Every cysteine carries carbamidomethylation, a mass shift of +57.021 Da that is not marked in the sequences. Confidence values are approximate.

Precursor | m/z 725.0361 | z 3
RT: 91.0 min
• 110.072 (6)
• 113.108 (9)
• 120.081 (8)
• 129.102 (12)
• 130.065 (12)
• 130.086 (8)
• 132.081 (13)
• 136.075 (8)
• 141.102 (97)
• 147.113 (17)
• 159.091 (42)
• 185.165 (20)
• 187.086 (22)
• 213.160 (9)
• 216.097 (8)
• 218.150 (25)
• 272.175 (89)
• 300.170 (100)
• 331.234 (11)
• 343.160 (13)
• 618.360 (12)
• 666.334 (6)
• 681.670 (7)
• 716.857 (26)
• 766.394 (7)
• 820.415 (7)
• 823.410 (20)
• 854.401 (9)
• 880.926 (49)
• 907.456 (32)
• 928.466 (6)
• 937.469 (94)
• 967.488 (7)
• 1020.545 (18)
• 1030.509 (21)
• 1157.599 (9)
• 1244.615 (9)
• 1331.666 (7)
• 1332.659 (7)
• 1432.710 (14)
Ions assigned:
m/z 147.113: y1 +K
m/z 218.150: y2 +A
m/z 331.234: y3 +L
m/z 618.360: y5 +TW
m/z 820.415: y7 +SD
m/z 907.456: y8 +S
m/z 1020.545: y9 +I
m/z 1157.599: y10 +H
m/z 1244.615: y11 +S
m/z 1331.666: y12 +S
m/z 666.334: y12++
m/z 1432.710: y13 +T
m/z 716.857: y13++
m/z 766.394: y14++ +V
m/z 823.410: y15++ +N
m/z 880.926: y16++ +D
m/z 937.469: y17++ +L
m/z 1030.509: y18++ +W
m/z 300.170: b2 +IW
m/z 129.102: y1-H2O
m/z 130.086: y1-NH3
m/z 928.466: y17-H2O++
m/z 272.175: a2
m/z 343.160: internal-LDN
m/z 110.072: Imm-H
m/z 159.091: Imm-W
m/z 1332.659: y12 M+1
Leading candidate: IWLDNVTSSHISSDTWLAK - 99%
Formula: C98H149N25O31
Precursor mass error: +0.6 ppm
Intensity explained: 74%
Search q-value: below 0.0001
Neutral mass: 2172.086 Da
Order not shown by the fragments: S13-D14, T15-W16

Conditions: Taxonomy: Arabidopsis thaliana. Atlas of the proteome and phosphoproteome of 30 tissues of Arabidopsis thaliana Col-0, with protein complex profiling by size-exclusion chromatography in leaf, flower and root, and a seed protein chase experiment with cycloheximide or MG132 over 8 to 24 h. Each sample was deeply fractionated offline, so runs are fractions of samples. For digestion, trypsin was used. Acquisition details: instrument Q Exactive HF, fragmentation HCD.